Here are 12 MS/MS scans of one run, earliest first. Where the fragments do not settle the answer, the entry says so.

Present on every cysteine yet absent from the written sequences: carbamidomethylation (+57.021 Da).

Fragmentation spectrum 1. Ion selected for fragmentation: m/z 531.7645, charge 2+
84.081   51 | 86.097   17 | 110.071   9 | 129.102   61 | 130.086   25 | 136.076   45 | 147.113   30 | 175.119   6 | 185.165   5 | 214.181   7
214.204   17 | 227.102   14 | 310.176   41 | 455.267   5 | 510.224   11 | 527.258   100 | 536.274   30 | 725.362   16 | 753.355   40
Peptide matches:
1. RGPTDPEYK (leaning)
Measured neutral mass: 1061.514 Da
Explained peaks:
ion	m/z
imm(K-NH3)	84.08
y(1)-H2O	129.10
y(1)-NH3	130.09
imm(Y)	136.08
y(1)	147.11
int(PE)	227.10
y(2)	310.18
b(5)-NH3	510.22
b(5)	527.26
y(4)	536.27
a(7)	725.36
b(7)	753.36

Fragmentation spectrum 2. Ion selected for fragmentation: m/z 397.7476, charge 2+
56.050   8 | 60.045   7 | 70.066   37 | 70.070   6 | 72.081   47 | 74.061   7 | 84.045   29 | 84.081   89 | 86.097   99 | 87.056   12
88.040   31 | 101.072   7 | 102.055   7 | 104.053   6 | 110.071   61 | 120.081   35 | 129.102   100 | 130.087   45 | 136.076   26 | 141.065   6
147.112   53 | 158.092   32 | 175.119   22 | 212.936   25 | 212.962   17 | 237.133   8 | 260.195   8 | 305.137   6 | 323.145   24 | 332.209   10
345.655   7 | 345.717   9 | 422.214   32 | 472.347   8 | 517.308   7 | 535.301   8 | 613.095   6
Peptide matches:
1. NAHVLIK (tentative)
Measured neutral mass: 793.481 Da
Explained peaks:
ion	m/z
imm(V)	72.08
imm(K-NH3)	84.08
imm(L/I)	86.10
a(1)	87.06
imm(H)	110.07
y(1)-H2O	129.10
y(1)-NH3	130.09
y(1)	147.11
a(2)	158.09
int(HV)	237.13
y(2)	260.20
b(3)-H2O	305.14
b(3)	323.15
y(6)-NH3(2+)	332.21
b(4)	422.21
y(4)	472.35
b(5)	535.30

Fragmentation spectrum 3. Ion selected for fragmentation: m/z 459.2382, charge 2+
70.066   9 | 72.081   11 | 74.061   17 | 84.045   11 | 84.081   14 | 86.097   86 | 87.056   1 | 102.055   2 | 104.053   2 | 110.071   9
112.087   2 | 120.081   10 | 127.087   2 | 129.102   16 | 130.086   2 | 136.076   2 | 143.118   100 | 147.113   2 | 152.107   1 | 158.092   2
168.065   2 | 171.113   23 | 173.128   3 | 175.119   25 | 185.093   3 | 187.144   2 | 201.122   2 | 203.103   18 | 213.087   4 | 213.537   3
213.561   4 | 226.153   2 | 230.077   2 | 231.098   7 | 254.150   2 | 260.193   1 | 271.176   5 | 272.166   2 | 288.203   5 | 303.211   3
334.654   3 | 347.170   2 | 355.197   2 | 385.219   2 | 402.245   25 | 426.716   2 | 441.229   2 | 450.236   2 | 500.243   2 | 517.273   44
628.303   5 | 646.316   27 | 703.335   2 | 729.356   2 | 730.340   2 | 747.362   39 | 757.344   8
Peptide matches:
1. AVTDENIR (tentative)
2. AVTEDNIR (tentative)
These differ by one swap of neighbours.
Measured neutral mass: 916.462 Da
Explained peaks, assuming the first:
ion	m/z
imm(V)	72.08
imm(T)	74.06
imm(E-H2O)	84.05
imm(L/I)	86.10
imm(N)	87.06
imm(E)	102.06
imm(R-NH3)	112.09
a(2)	143.12
y(1)-NH3	158.09
b(2)	171.11
int(VT-CO)	173.13
y(1)	175.12
int(VT)	201.12
b(3)-H2O	254.15
y(2)-NH3	271.18
y(2)	288.20
y(3)-NH3	385.22
y(3)	402.25
precursor-H2O(2+)	450.24
y(5)-H2O	628.30
y(5)	646.32
y(6)-H2O	729.36
y(6)-NH3	730.34
y(6)	747.36

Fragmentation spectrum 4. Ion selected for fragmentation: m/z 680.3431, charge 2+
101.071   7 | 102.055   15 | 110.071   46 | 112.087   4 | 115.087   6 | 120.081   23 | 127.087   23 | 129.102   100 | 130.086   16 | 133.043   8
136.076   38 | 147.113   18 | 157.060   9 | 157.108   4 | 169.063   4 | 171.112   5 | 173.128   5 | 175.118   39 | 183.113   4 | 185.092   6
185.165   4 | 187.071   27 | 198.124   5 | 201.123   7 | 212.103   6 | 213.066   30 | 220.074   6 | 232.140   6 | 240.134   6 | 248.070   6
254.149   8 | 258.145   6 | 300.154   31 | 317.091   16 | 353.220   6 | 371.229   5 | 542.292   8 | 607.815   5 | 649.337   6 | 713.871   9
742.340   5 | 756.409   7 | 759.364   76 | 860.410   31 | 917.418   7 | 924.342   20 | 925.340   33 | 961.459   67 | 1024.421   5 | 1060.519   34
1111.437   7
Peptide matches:
1. EGIVTTPEQETR (fairly confident)
Modified residues: none
Chemical formula: C56H94N16O23
Precursor mass error: +2.8 ppm
Share of listed intensity explained: 40%
Measured neutral mass: 1358.672 Da
Explained peaks:
ion	m/z
imm(Q)	101.07
a(1)	102.06
imm(R-NH3)	112.09
y(1)-H2O	157.11
b(2)-H2O	169.06
y(1)	175.12
b(2)	187.07
b(3)	300.15
int(GIVT)	371.23
y(6)-NH3	742.34
y(6)	759.36
y(7)	860.41
y(8)	961.46
y(9)	1060.52

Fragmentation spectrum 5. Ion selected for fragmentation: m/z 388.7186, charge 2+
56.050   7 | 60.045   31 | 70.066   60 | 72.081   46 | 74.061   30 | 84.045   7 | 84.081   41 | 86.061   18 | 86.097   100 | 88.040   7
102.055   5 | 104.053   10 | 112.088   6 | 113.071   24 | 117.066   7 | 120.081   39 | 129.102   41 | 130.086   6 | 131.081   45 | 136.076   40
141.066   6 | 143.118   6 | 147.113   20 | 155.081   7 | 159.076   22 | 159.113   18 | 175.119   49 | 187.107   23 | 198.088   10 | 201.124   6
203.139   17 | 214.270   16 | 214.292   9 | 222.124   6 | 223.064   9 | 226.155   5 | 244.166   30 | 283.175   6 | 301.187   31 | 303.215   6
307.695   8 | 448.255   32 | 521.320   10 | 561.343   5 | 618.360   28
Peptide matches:
1. GTGLFGPK (confident)
Modified residues: none
Chemical formula: C36H57N9O10
Precursor mass error: -0.2 ppm
Share of listed intensity explained: 59%
Measured neutral mass: 775.423 Da
Explained peaks:
ion	m/z
imm(P)	70.07
imm(T)	74.06
imm(K-NH3)	84.08
imm(L/I)	86.10
imm(F)	120.08
y(1)-H2O	129.10
y(1)-NH3	130.09
a(2)	131.08
b(2)-H2O	141.07
y(1)	147.11
int(GP)	155.08
b(2)	159.08
b(3)-H2O	198.09
y(2)-H2O	226.16
y(2)	244.17
y(3)-H2O	283.18
y(3)	301.19
y(4)	448.26
y(5)	561.34
y(6)	618.36

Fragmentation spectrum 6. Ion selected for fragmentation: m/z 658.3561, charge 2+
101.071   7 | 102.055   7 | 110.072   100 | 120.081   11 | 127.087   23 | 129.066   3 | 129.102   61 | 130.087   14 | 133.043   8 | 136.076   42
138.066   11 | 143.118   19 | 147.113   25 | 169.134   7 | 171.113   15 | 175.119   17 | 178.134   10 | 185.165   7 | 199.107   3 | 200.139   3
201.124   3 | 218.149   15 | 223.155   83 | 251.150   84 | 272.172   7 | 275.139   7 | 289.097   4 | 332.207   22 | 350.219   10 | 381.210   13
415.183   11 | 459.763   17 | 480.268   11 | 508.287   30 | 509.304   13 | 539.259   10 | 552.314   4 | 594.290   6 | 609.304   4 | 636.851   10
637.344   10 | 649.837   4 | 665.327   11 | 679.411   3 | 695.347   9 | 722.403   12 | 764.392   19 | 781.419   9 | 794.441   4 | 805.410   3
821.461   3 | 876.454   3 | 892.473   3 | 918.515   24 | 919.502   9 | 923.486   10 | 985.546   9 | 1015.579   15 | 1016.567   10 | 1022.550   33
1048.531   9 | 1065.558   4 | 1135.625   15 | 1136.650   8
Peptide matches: no confident match
Measured neutral mass: 1314.698 Da

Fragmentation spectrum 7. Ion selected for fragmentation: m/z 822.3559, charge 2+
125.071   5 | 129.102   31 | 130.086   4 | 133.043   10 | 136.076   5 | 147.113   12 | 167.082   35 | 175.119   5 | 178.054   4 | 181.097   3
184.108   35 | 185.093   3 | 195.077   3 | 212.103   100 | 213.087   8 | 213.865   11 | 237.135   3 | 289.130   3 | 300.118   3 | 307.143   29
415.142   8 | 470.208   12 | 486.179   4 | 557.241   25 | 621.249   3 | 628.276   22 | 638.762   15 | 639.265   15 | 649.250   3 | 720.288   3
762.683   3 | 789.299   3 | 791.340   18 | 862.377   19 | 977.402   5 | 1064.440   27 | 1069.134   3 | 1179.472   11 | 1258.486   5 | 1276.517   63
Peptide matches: unidentified
Measured neutral mass: 1642.697 Da

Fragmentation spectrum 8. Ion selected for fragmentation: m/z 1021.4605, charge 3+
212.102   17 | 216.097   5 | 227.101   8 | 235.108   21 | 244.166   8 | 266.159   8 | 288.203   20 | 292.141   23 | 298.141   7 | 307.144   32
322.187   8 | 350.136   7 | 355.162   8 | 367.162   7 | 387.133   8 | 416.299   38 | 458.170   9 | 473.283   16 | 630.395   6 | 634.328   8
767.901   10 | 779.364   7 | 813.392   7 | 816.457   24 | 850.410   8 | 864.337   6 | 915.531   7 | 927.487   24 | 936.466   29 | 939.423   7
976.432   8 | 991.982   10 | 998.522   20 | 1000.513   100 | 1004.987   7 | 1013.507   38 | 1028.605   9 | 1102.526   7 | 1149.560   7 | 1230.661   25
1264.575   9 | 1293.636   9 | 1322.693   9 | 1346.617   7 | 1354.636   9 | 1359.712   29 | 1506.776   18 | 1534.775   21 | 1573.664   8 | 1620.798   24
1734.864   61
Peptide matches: unknown
Measured neutral mass: 3061.360 Da

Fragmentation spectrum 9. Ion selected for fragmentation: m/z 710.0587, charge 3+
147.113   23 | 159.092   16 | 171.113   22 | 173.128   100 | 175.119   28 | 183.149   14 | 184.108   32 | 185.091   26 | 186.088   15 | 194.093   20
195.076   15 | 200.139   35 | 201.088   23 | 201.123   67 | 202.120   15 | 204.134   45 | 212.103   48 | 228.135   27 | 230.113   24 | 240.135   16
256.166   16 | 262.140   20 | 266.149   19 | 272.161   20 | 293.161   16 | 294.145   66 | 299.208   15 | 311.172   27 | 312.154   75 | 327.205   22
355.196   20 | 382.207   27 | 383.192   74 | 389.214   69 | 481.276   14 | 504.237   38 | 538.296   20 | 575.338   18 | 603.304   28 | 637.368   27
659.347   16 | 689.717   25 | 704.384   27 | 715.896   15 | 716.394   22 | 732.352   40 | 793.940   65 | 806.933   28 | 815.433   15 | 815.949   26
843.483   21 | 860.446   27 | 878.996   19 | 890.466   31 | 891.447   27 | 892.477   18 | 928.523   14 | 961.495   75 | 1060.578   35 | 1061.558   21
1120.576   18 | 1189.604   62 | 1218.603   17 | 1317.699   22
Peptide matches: no reliable match
Measured neutral mass: 2127.154 Da

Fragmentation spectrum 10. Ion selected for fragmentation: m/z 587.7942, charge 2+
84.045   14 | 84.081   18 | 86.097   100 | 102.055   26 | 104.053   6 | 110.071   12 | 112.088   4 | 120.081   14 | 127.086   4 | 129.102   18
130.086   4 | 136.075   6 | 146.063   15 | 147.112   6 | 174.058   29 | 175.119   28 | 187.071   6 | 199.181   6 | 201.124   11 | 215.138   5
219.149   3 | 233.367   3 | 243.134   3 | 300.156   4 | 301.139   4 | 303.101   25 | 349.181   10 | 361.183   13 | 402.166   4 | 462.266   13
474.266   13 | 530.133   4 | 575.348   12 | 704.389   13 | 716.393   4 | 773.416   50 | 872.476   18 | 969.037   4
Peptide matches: unidentified
Measured neutral mass: 1173.574 Da

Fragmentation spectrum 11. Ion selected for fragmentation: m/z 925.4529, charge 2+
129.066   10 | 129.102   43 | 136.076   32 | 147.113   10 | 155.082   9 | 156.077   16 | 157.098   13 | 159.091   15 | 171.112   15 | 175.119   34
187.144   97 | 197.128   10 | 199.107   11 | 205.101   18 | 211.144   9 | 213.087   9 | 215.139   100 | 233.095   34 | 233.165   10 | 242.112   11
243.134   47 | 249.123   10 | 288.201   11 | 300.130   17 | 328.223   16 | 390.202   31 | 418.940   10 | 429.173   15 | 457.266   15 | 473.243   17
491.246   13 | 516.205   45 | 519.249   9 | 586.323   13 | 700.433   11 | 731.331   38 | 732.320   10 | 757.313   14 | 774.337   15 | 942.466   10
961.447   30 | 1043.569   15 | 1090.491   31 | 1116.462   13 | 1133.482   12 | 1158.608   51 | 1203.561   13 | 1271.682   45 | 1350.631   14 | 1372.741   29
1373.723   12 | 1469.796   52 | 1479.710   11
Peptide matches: no reliable match
Measured neutral mass: 1848.891 Da

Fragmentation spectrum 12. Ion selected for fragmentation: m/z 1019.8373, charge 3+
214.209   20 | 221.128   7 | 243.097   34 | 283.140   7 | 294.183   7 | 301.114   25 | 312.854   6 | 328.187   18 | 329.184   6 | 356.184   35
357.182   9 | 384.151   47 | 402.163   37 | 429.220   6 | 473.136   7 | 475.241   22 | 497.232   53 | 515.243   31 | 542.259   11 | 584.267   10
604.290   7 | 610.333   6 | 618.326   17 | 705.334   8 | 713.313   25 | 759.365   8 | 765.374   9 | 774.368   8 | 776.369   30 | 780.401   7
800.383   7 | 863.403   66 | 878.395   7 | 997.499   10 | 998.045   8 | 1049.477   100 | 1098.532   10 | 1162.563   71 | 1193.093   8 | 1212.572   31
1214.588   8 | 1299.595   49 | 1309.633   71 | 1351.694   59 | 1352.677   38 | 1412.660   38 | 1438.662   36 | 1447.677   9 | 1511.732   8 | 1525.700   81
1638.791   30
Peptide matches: unknown
Measured neutral mass: 3056.490 Da

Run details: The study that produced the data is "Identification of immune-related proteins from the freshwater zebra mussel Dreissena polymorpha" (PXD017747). Sample origin: Dreissena polymorpha. The digestion used trypsin. The mass spectrometer used for acquisition was Q Exactive HF.